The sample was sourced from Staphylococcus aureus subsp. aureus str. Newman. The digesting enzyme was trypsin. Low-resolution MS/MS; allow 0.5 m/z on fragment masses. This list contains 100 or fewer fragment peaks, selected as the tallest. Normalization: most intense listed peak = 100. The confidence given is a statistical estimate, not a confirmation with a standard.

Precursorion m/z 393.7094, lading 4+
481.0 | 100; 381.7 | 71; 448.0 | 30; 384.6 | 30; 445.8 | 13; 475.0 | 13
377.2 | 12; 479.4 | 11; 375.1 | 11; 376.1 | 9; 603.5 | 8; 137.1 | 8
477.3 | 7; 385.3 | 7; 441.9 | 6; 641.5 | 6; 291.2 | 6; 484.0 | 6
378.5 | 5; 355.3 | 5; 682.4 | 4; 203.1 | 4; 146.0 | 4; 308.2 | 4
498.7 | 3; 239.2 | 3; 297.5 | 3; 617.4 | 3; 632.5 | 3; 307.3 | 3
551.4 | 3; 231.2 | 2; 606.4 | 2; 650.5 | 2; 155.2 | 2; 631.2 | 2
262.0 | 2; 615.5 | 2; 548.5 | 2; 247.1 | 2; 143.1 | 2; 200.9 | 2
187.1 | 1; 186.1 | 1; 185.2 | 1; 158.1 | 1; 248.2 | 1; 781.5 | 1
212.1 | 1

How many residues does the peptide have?
14 residues long.

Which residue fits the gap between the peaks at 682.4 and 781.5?
The match is valine (V): gap 99.1, residue mass 99.1.

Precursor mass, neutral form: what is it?
Neutral mass = 4 × (m/z − 1.00728) = 1570.808 Da.

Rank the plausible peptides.
MVK[Label:13C(6)15N(2)]DAEVNAEADK[Label:13C(6)15N(2)]K[Label:13C(6)15N(2)]
Confidence in the match: 99%

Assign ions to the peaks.
155.2: y1
291.2: y2
477.3: y4
606.4: y5
445.8: y8^2
603.5: y11^2
481.0: y13^3
231.2: b2
682.4: b6
781.5: b7
484.0: b9^2
641.5: b12^2
475.0: b9-H2O^2
203.1: a2
448.0: y12^3 or b8^2

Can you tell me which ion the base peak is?
The identity of the m/z 481.0 peak is y13^3: the last 13 residues (VKDAEVNAEADKK), charge 3+.

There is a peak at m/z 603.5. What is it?
You are looking at y11^2 at m/z 603.5, which corresponds to the last 11 residues (DAEVNAEADKK), charge 2+.

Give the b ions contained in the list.
b2, b6, b7, b9 and b12.